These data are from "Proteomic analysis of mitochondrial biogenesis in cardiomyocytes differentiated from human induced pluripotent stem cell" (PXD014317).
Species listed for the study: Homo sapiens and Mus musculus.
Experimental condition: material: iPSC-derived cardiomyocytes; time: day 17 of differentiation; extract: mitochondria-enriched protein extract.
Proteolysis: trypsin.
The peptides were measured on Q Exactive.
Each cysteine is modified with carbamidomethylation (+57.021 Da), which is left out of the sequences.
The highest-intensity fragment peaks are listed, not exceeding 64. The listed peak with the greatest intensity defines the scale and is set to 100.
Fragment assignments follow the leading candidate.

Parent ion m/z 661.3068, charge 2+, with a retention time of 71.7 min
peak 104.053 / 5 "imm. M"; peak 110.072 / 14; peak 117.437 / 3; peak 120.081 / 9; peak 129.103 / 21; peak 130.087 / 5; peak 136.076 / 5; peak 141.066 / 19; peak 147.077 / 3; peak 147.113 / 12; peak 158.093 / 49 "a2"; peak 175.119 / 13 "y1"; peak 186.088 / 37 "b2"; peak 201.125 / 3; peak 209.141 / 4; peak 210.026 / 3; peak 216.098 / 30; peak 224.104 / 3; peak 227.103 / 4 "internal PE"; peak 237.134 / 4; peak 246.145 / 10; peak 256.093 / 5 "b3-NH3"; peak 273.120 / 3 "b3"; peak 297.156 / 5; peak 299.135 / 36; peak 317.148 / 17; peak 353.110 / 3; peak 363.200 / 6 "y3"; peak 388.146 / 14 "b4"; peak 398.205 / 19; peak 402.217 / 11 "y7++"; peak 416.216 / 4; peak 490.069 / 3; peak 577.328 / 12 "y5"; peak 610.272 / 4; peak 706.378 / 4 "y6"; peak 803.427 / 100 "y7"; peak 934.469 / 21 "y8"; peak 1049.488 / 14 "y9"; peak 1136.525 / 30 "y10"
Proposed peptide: NASDMPETITSR [confident]
PTMs: none; Explained intensity: 58%; Bond coverage: 8 of 11; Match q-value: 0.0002; From protein: Signal peptide peptidase (HM13, Q8TCT9); Protein positions: 62-73; Taxon: Homo sapiens; Neutral mass: 1320.599 Da; Stretches of unproven order: N1-A2, T8-I9, T10-S11